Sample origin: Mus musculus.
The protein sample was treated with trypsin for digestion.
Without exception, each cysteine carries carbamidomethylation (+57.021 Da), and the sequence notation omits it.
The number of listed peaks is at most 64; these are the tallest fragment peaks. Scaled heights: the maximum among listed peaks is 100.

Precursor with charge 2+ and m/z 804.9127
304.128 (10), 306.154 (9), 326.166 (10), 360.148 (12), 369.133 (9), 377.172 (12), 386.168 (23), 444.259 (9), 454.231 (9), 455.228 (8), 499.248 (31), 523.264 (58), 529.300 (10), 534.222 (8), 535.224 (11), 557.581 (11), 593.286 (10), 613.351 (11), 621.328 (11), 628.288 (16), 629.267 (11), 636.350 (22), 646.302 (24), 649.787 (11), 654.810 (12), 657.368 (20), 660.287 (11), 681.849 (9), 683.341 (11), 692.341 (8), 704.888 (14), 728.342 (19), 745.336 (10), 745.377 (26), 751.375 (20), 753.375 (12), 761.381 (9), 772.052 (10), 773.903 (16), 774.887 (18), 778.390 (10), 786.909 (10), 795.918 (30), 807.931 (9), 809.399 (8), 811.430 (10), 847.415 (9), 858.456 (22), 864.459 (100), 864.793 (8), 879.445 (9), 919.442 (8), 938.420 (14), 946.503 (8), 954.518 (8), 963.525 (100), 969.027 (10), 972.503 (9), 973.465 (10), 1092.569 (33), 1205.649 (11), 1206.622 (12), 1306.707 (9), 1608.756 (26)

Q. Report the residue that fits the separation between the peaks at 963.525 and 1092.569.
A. Here the gap is 129.044, a match for glutamate (E) with its residue mass of 129.043.

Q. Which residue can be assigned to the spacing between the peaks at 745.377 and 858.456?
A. Observed 113.079, residue mass 113.084, matched to leucine or isoleucine (L/I).

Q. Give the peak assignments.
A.
y4: 523.264
y5 +L: 636.350
y6 +D: 751.375
y7 +L: 864.459
y8 +V: 963.525
y9 +E: 1092.569
y10 +L: 1205.649
y11 +T: 1306.707
b6: 646.302
b7 +V: 745.377
b8 +L: 858.456
y7-NH3: 847.415
y8-NH3: 946.503
b4-H2O: 386.168
b5-H2O: 499.248
b6-H2O: 628.288
b6-NH3: 629.267
b7-NH3: 728.342
parent-H2O²⁺: 795.918

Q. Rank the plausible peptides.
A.
1. SNTTLEVLDLSFNR, 99%

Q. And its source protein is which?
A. Leucine-rich repeat-containing protein 34 (Lrrc34, Q9DAM1), residues 271 to 284.

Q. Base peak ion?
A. Identity of m/z 963.525: y8 - the last 8 residues (VLDLSFNR), charge 1+.